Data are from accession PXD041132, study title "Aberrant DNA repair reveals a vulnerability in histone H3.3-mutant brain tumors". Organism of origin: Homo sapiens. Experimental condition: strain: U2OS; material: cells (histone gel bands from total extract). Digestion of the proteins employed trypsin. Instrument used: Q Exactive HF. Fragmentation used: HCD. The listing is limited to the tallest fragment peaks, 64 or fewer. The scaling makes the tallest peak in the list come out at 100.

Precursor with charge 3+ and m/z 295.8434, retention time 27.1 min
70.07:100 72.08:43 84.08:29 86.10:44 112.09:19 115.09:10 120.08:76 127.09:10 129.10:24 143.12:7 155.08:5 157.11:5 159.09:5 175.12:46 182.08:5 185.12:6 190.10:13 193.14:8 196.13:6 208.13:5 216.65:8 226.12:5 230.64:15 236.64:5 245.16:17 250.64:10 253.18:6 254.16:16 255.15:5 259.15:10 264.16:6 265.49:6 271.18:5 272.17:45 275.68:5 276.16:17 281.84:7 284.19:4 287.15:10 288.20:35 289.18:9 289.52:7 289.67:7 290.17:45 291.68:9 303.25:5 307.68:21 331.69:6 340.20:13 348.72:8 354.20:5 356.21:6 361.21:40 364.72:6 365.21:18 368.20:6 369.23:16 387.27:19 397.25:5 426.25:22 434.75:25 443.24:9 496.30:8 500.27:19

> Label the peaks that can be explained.
175.12 → y1
272.17 → y2
369.23 → y3
185.12 → y3 2+
426.25 → y4
291.68 → y5 2+
230.64 → b3 2+
259.15 → b4 2+
307.68 → b5 2+
356.21 → b6 2+
157.11 → y1-H2O
254.16 → y2-H2O
255.15 → y2-NH3
361.21 → y6-NH3 2+
287.15 → b2-NH3
500.27 → b4-NH3
250.64 → b4-NH3 2+
290.17 → parent-NH3 3+
127.09 → int(GP-CO)
155.08 → int(GP)
70.07 → Imm-P
112.09 → Imm-R-NH3
120.08 → Imm-F

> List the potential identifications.
FRRGPPR
Match confidence: fairly confident

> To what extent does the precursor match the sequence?
The deviation from the calculated m/z of 295.8437 is -1.1 ppm.

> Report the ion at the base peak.
Identity of m/z 70.07: Imm-P - the immonium ion of proline.

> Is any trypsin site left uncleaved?
The missed-cleavage count is 2, with no cut after R2 and R3.

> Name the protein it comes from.
Y-box-binding protein 1 (YBX1, P67809), residues 245 to 251.